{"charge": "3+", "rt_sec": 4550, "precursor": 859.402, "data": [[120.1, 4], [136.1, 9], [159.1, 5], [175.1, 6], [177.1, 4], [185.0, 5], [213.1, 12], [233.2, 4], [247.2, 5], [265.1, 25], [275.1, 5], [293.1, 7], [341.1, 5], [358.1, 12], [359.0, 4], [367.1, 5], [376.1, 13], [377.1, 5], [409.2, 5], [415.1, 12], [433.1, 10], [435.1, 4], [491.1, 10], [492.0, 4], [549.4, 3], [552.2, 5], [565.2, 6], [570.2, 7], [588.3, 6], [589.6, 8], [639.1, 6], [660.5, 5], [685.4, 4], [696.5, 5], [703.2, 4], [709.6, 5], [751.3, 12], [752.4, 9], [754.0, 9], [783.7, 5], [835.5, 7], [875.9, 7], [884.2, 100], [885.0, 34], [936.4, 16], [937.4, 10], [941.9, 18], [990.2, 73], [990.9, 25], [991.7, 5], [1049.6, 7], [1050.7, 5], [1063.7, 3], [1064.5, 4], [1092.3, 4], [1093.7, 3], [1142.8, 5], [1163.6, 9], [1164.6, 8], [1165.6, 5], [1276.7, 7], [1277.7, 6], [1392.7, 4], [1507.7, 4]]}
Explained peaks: 175.1 [y1 +R] | 409.2 [y3 +AY] | 565.2 [y5 +GV] | 751.3 [y7 +GE] | 936.4 [y9 +GK] | 1049.6 [y10 +L] | 1163.6 [y11 +N] | 1276.7 [y12 +L] | 639.1 [y12(2+)] | 696.5 [y13(2+) +D] | 754.0 [y14(2+) +D] | 835.5 [y15(2+) +Y] | 884.2 [y16(2+) +P] | 589.6 [y16(3+)] | 990.2 [y18(2+) +PD] | 1063.7 [y19(2+) +F] | 293.1 [b2 +EY] | 275.1 [b2-18] | 433.1 [b4-18] | 265.1 [a2] | 570.2 [a5] | 376.1 [b3-18 or y7(2+)] | 941.9 [b17(2+) or y17(2+)] | 120.1 [F immonium] | 136.1 [Y immonium] | 937.4 [y9+i] | 1050.7 [y10+i] | 1164.6 [y11+i] | 1277.7 [y12+i]
Putative IDs:
* EYTGFPDPYDDLNLGKGEGVAYR	99%
Modified residues: none | Molecular formula: C116H166N28O39 | Monoisotopic mass: 2575.1867 Da | Share of listed intensity explained: 62% | Backbone bonds with an ion: 15 of 22 | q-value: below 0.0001 | Neutral mass: 2575.184 Da

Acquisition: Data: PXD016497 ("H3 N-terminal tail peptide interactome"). Sample: Xenopus laevis. The study asks why the histone variant H3.3, and in particular its serine 31, is required for Xenopus gastrulation. Biotinylated H3.3 N-terminal tail peptides (wild type, S31A, phospho-mimic S31D) were used as baits in pull-downs from interphase or mitotic Xenopus egg extracts to identify proteins attracted or repelled by the S31 change. Sample conditions: material: egg extract; extract: biotinylated H3.3 N-terminal tail peptide pull-down, streptavidin beads. Proteolysis: trypsin. MS instrument: Orbitrap Fusion | fragmentation: HCD. Fragment tolerance: 0.5 m/z.